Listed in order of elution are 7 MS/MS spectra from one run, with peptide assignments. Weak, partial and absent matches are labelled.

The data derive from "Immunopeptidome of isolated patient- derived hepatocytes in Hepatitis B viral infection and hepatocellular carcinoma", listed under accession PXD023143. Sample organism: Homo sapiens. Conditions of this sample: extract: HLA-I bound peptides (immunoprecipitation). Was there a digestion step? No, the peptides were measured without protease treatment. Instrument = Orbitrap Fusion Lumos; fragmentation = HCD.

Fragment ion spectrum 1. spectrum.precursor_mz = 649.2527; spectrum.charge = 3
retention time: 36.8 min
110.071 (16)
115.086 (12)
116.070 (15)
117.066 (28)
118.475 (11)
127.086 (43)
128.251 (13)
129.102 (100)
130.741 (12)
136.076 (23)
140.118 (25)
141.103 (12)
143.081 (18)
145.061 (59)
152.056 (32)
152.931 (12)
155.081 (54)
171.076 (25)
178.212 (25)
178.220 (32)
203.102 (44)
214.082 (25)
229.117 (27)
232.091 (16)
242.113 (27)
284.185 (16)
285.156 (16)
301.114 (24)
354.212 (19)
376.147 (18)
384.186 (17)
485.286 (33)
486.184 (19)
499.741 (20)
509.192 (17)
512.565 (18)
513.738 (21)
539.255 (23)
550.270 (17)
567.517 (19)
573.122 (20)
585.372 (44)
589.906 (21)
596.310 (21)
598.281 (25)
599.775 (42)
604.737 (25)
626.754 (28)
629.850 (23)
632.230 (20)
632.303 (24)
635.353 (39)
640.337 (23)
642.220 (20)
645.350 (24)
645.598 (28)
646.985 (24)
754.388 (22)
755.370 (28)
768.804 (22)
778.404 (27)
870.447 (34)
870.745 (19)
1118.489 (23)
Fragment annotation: none made
Interpretation: not identified

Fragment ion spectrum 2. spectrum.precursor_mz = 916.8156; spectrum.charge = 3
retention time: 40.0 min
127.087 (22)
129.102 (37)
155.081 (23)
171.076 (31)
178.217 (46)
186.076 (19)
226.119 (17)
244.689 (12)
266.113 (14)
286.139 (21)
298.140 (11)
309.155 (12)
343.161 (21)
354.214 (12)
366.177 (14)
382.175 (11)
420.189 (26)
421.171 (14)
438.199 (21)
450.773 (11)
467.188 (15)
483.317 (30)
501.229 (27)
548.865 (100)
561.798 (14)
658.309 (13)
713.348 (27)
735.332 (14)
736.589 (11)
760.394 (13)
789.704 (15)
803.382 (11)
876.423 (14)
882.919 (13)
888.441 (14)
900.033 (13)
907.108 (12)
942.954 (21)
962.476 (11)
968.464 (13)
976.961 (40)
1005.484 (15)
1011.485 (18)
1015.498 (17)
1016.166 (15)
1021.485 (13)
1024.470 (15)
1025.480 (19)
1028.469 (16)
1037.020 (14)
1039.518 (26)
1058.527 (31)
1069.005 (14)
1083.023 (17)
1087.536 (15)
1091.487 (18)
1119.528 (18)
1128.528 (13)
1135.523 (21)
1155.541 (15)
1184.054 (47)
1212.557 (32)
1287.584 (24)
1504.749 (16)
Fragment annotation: none made
Interpretation: unknown

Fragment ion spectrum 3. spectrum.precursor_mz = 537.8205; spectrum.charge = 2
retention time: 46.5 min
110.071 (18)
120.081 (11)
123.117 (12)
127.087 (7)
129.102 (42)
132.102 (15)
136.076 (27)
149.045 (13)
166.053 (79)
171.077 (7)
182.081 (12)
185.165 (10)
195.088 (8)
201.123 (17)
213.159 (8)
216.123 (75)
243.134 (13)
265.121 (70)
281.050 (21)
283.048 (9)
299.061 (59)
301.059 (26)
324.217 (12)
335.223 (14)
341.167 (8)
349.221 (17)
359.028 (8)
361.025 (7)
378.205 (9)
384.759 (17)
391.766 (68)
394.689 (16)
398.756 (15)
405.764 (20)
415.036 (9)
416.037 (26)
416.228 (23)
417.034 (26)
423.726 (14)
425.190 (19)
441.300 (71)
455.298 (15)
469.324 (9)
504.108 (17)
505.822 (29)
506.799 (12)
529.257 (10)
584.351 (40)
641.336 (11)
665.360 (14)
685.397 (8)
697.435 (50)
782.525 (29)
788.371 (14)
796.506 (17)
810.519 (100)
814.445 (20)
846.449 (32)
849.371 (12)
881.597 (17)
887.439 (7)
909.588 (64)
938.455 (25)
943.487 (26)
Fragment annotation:
ion	m/z
y1	166.053
y2	265.121
y3	378.205
b4	469.324
b5	584.351
b6	697.435
b6++	349.221
b7	810.519
b7++	405.764
b8	909.588
b8++	455.298
y2-CH4SO	201.123
a7	782.525
a8	881.597
prec-CH4SO++	505.822
Interpretation: ARLKDIIVM(ox)
Certainty: fairly confident, 90%
Theoretical neutral mass: 1073.6267 Da; Bond coverage: 5 of 8

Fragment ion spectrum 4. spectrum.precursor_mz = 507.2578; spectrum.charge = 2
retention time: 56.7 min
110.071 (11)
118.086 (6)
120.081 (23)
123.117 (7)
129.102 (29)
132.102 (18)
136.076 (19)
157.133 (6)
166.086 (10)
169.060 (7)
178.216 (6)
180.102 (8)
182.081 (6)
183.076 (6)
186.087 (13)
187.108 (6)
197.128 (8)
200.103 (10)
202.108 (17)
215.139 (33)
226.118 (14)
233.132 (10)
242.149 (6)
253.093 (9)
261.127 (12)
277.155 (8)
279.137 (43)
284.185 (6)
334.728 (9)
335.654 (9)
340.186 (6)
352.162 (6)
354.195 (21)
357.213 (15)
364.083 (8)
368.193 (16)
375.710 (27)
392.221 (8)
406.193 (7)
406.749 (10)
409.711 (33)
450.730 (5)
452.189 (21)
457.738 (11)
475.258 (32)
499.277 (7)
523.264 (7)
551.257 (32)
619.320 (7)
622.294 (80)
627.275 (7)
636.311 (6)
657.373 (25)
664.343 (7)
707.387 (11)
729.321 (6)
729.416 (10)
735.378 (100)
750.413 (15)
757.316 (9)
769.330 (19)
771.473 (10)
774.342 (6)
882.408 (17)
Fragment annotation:
ion	m/z
y1	132.102
y2	279.137
y3	392.221
b2	200.103
b4	452.189
b5	551.257
b6	622.294
b7	735.378
b7++	368.193
b8	882.408
y2-CH4SO	215.139
y2-H2O	261.127
y7-CH4SO	750.413
b2-NH3	183.076
a5	523.264
a7	707.387
prec-CH4SO++	475.258
int(HDV)	352.162
imm. H	110.071
Interpretation: AQHDVALM(ox)L
Certainty: confident, 98%
Theoretical neutral mass: 1012.5012 Da; Bond coverage: 6 of 8

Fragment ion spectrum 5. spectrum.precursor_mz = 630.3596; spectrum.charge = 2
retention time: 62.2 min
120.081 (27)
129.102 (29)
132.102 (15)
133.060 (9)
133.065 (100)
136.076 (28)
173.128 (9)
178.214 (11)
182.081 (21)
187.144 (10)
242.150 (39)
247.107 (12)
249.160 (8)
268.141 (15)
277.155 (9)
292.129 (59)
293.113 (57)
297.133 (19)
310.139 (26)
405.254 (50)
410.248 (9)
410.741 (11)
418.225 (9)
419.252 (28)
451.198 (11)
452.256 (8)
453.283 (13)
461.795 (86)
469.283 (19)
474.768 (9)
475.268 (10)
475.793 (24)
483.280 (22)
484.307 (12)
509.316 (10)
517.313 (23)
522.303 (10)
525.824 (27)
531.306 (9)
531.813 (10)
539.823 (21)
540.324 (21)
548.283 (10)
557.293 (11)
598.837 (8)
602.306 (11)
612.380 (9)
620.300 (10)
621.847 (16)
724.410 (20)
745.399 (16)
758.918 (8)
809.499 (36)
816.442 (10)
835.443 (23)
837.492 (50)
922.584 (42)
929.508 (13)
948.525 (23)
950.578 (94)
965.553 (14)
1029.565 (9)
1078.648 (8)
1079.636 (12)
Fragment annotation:
ion	m/z
y1	182.081
y2	310.139
b2	268.141
b4	509.316
b6	724.410
b7	837.492
b7++	419.252
b8	950.578
b8++	475.793
b9++	539.823
y2-H2O	292.129
y2-NH3	293.113
b7-H2O++	410.248
b7-NH3++	410.741
b9-NH3++	531.306
a7	809.499
a8	922.584
prec-NH3++	621.847
imm. Y	136.076
b9++ isotope	540.324
Interpretation: (pyro)-QRLKTNILQY
Certainty: fairly confident, 95%
Theoretical neutral mass: 1258.7034 Da; Bond coverage: 6 of 9

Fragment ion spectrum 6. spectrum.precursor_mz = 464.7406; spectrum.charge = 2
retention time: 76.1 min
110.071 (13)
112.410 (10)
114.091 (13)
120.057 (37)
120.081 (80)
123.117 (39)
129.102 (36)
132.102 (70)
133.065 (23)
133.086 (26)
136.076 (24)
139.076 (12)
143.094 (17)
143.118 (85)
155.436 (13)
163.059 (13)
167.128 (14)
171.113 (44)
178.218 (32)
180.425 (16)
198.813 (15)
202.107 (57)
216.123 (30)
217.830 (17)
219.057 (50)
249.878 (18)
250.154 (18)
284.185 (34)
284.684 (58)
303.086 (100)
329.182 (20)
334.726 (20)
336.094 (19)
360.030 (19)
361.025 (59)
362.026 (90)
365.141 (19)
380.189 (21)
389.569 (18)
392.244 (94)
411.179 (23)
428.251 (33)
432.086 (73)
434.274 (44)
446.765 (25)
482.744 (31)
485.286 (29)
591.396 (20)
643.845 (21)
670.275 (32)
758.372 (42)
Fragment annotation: none made
Interpretation: no reliable match

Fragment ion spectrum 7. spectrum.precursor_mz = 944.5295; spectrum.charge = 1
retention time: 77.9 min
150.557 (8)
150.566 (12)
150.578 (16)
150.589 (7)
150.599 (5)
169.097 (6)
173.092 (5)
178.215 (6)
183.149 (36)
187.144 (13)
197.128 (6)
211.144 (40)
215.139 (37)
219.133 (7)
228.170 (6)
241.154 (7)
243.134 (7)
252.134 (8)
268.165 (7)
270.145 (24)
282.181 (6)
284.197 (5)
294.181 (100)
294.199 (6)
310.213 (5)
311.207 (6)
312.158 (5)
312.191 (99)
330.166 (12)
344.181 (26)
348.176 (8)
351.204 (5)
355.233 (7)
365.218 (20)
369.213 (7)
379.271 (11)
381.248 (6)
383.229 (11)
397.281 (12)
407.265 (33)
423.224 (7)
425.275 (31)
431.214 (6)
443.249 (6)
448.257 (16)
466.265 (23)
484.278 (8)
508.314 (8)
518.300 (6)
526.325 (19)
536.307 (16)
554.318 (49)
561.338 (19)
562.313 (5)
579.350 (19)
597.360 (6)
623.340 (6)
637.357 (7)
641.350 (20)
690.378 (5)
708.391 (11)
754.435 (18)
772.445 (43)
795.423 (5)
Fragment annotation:
ion	m/z
y2	219.133
y3	348.176
y5	562.313
y7	772.445
b2	173.092
b3	270.145
b4	383.229
b5	484.278
b6	597.360
y3-H2O	330.166
y4-H2O	443.249
y7-H2O	754.435
b4-H2O	365.218
b5-H2O	466.265
b6-H2O	579.350
b7-H2O	708.391
b8-H2O	795.423
a4	355.233
int(APL)	282.181
int(PLT-H2O)	294.181
int(PLT)	312.191
int(TLE)	344.181
int(PLTL)	425.275
int(TLES)	431.214
int(PLTLE)	554.318
int(PLTLES)	641.350
Interpretation: TAPLTLESL
Certainty: fairly confident, 95%
Theoretical neutral mass: 943.5226 Da; Bond coverage: 6 of 8